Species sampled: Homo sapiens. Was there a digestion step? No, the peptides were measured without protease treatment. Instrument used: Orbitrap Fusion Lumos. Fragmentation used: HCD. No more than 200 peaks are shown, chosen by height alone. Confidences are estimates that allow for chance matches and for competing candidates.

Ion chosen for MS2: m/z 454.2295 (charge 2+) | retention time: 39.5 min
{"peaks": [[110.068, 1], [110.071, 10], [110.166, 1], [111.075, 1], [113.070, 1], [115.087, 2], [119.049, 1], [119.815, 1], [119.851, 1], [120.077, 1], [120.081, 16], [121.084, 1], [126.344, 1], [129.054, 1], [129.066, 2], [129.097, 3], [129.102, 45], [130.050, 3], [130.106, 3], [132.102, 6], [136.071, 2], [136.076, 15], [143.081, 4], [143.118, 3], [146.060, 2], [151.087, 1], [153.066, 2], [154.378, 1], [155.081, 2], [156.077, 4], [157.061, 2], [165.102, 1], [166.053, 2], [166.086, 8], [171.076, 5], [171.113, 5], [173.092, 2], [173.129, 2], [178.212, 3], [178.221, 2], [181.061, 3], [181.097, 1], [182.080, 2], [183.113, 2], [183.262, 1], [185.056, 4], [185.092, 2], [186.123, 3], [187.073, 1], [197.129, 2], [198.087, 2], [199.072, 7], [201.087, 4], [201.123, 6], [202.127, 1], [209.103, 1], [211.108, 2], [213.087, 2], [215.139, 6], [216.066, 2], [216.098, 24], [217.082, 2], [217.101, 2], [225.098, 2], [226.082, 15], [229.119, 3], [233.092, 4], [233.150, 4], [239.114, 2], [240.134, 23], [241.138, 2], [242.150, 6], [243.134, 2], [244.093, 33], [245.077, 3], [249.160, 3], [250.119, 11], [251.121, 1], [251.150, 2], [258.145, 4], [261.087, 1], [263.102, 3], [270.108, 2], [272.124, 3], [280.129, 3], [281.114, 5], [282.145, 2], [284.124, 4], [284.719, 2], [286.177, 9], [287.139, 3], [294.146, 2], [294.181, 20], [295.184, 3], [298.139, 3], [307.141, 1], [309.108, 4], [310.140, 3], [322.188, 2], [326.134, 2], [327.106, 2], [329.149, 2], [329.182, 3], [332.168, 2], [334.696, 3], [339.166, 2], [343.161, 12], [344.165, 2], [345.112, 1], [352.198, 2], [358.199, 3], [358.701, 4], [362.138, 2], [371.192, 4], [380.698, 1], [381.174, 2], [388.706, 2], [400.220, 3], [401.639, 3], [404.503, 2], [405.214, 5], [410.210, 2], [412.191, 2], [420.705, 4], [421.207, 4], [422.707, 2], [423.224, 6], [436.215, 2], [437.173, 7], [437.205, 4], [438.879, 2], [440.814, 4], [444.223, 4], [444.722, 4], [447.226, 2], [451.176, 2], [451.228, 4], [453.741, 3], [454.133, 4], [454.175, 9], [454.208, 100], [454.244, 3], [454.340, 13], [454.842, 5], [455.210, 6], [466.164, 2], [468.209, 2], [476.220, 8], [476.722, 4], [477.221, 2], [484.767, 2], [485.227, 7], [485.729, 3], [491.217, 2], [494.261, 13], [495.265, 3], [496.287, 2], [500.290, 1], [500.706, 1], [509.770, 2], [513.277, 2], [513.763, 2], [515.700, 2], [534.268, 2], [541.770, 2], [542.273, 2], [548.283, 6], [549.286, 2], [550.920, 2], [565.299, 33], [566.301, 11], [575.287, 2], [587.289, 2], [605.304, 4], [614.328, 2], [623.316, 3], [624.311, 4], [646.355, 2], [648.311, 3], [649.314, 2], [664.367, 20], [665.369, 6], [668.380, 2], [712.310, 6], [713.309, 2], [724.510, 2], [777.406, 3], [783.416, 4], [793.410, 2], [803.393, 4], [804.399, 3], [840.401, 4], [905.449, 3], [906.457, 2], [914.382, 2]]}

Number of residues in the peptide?
It has 8 residues.

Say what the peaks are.
166.09 [y1], 294.18 [y2], 423.22 [y3], 494.26 [y4], 565.30 [y5], 664.37 [y6], 793.41 [y7], 244.09 [b2], 343.16 [b3], 405.21 [y3-H2O], 646.36 [y6-H2O], 226.08 [b2-H2O], 326.13 [b3-NH3], 468.21 [b5-NH3], 216.10 [a2], 242.15 [int VAA], 272.12 [int AAE], 329.18 [int AEK], 371.19 [int EVAA], 400.22 [int AAEK], 120.08 [imm(F)], 121.08 [imm(F) iso1], 217.10 [a2 iso1], 295.18 [y2 iso1], 344.17 [b3 iso1], 495.27 [y4 iso1], 566.30 [y5 iso1], 665.37 [y6 iso1]

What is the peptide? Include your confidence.
NEVAAEKF (almost certain)

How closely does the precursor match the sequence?
The error is -0.3 ppm relative to the theoretical m/z of 454.2296.

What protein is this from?
Glycerol-3-phosphate dehydrogenase 1-like protein (GPD1L, Q8N335), residues 156 to 163.